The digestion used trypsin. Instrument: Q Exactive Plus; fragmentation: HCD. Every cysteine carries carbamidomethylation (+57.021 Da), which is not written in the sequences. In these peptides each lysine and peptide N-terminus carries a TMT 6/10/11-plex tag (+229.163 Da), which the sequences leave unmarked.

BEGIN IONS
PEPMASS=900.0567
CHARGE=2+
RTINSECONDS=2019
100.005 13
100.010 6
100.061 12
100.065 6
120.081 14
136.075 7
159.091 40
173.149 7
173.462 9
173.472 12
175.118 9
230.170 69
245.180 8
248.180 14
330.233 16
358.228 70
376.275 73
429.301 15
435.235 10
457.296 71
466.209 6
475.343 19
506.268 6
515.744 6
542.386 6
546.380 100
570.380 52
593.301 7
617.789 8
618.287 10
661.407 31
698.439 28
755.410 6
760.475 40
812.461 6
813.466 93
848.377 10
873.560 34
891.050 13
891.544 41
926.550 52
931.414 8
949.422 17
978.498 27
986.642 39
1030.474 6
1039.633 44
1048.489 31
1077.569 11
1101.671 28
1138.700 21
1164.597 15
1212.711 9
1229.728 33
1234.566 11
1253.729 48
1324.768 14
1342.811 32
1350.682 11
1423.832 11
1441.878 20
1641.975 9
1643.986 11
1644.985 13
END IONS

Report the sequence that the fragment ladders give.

The precursor appears at m/z 900.0567 with charge 2+; its neutral mass is 1798.099 Da.

y-ion ladder, read starting at the C-terminus, from H2O plus a proton (19.018):
y1 376.275: +357.257 = K(+229.16)
y2 475.343: +99.068 = V
y3 546.380: +71.037 = A
y4 661.407: +115.027 = D
y5 760.475: +99.068 = V
y6 873.560: +113.085 = L/I
y7 986.642: +113.082 = L/I
y8 1101.671: +115.029 = D
y9 1229.728: +128.057 = Q
y10 1342.811: +113.083 = L/I
y11 1441.878: +99.067 = V
Difference between MH+ and the last y ion: 357.23 = Q with the terminal +229.16

Reading from the N-terminal end, the b series starts at a proton (1.007):
b1 358.228: +357.221 = Q with the terminal +229.16
b2 457.296: +99.068 = V
b3 570.380: +113.084 = L/I
b4 698.439: +128.059 = Q
b5 813.466: +115.027 = D
b6 926.550: +113.084 = L/I
b7 1039.633: +113.083 = L/I
b8 1138.700: +99.067 = V
b9 1253.729: +115.029 = D
b10 1324.768: +71.039 = A
b11 1423.832: +99.064 = V
Final b -> MH+ less water: 357.26 = K(+229.16)

Peptide match QVIQDIIVDAVK; calc. mass 1798.097 Da. The masses do not tell L from I, so that choice is not read from the ladders.

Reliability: very strong, 99%
What each peak is: {"y1 +K": 376.275, "y2 +V": 475.343, "y3 +A": 546.380, "y4 +D": 661.407, "y5 +V": 760.475, "y6 +I": 873.560, "y7 +I": 986.642, "y8 +D": 1101.671, "y9 +Q": 1229.728, "y10 +I": 1342.811, "y11 +V": 1441.878, "b1 +Q": 358.228, "b2 +V": 457.296, "b3 +I": 570.380, "b4 +Q": 698.439, "b5 +D": 813.466, "b6 +I": 926.550, "b7 +I": 1039.633, "b8 +V": 1138.700, "b9 +D": 1253.729, "b10 +A": 1324.768, "b11 +V": 1423.832, "y9-NH3": 1212.711, "a1": 330.233, "a2": 429.301, "a3": 542.386, "parent-H2O++": 891.050, "parent-NH3++": 891.544, "tag ion": 230.170}